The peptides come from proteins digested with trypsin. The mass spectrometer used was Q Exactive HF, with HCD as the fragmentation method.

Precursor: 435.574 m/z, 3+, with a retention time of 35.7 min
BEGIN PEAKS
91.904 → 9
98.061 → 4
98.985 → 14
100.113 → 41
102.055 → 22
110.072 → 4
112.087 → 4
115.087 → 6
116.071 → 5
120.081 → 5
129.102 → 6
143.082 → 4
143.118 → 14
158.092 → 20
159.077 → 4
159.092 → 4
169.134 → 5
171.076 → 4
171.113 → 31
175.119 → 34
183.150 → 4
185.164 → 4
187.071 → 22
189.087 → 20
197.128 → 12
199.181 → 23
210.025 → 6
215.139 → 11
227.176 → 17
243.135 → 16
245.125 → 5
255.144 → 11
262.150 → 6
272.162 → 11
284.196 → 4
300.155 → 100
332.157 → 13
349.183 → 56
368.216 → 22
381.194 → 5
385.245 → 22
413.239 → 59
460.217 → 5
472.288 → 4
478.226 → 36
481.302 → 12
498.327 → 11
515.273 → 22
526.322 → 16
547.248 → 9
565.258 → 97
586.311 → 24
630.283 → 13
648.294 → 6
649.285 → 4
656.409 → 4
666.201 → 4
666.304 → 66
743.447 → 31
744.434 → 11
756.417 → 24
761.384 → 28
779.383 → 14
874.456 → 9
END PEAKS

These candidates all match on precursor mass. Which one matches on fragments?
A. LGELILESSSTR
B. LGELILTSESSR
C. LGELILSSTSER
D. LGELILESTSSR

B. Matching b and y ions: 7 for A, 11 for B, 7 for C and 9 for D.

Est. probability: 99%
Identified fragments:
300.155	b_3+
565.258	y_5+
666.304	y_6+
413.239	b_4+
349.183	y_3+
478.226	y_4+
175.119	y_1+
171.113	b_2+
761.384	y_7-H2O+
199.181	int(LI-CO)
385.245	a_4+
102.055	immonium E
187.071	int(GE)
189.087	int(TS)
158.092	y_1-NH3+
227.176	int(LI)
243.135	int(EL)
526.322	b_5+
143.118	a_2+
779.383	y_7+
332.157	y_3-NH3+
197.128	int(LT-H2O)
498.327	a_5+
272.162	a_3+
215.139	int(LT)
547.248	y_5-H2O+
874.456	y_8-H2O+
648.294	y_6-H2O+
262.150	y_2+
245.125	y_2-NH3+
381.194	y_7-H2O++
460.217	y_4-H2O+
159.077	int(GE-CO)
171.076	int(TS-H2O)
649.285	y_6-NH3+
112.087	immonium R-NH3